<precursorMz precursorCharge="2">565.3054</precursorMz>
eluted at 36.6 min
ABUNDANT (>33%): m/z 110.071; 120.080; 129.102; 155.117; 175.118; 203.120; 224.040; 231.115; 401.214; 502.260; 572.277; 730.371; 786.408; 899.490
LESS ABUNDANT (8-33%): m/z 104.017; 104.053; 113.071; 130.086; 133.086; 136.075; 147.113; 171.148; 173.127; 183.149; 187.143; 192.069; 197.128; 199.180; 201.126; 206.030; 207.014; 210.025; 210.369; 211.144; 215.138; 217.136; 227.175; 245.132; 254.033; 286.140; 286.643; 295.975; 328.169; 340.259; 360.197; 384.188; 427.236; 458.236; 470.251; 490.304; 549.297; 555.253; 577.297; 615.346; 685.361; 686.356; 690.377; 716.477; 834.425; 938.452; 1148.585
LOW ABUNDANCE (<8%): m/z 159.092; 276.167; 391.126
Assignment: VMITLPDNAR
Chance of being right: 0.99
Molecular formula: C48H84N14O15S
Precursor error: +0.1 ppm
Share of listed intensity explained: 35%
Bond coverage: 6 of 9
Neutral mass: 1128.596 Da
Order taken from the database: V1-M2, P6-D7, N8-A9
Fragment annotation: 104.053 [Imm-M]; 175.118 [y1]; 203.120 [a2]; 231.115 [b2]; 286.643 [y5++]; 360.197 [y3]; 427.236 [b4-H2O]; 555.253 [y5-NH3]; 572.277 [y5]; 685.361 [y6]; 786.408 [y7]; 899.490 [y8]
Likely interfering peptide: KYDAVISGMDITPER [z=3] - 401.214 [y3]; 502.260 [y4]; 577.297 [b5]; 615.346 [y5]; 690.377 [b6]; 730.371 [y6]

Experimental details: enzyme=trypsin. Acquisition was done on Q Exactive HF.